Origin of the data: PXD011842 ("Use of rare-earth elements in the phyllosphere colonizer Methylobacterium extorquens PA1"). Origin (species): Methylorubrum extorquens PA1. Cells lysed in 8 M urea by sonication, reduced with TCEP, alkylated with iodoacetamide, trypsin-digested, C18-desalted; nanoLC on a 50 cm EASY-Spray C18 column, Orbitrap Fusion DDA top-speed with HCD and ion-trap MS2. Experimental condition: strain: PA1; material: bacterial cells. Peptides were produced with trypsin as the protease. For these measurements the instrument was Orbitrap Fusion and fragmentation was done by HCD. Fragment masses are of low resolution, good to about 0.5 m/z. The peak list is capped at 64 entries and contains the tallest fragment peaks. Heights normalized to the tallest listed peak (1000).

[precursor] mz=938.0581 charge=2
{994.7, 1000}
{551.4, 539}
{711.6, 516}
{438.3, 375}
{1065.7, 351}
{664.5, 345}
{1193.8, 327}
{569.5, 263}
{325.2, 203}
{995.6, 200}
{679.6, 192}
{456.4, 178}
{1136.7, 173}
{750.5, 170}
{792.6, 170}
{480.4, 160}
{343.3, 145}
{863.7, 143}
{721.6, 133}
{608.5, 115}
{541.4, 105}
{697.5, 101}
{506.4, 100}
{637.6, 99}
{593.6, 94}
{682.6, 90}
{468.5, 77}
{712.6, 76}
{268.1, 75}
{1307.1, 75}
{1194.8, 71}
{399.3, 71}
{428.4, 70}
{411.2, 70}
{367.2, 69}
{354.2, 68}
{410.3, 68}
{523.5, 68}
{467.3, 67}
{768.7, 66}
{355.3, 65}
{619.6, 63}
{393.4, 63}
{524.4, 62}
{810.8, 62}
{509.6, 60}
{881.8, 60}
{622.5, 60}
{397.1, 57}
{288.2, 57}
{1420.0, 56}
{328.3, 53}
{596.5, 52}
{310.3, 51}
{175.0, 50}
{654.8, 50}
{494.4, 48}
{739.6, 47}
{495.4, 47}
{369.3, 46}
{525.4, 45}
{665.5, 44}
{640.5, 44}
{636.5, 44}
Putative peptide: GLATILLGAAPADPAAAILR, probability 99%
Calculated monoisotopic mass: 1874.0989 Da
Precursor error: +1.4 ppm
Matched intensity: 66%
Cleavages seen: 9 of 19
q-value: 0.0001
Neutral mass: 1874.102 Da
Residues whose order the peaks leave open: G1-T4, P11-D13, P14-I18, L19-R20
Interpreted peaks:
ion	m/z
y_10	994.7
b_6-H2O	551.4
y_7	711.6
b_5-H2O	438.3
y_11	1065.7
b_7-H2O	664.5
y_13	1193.8
b_6	569.5
b_4-H2O	325.2
y_10 13C	995.6
b_5	456.4
y_12	1136.7
b_9-H2O	792.6
b_4	343.3
b_10-H2O	863.7
b_8-H2O	721.6
a_6	541.4
b_7	682.6
y_7 13C	712.6
y_13 13C	1194.8
a_5	428.4
y_2	288.2
y_15	1420.0
y_6-H2O	596.5
b_8	739.6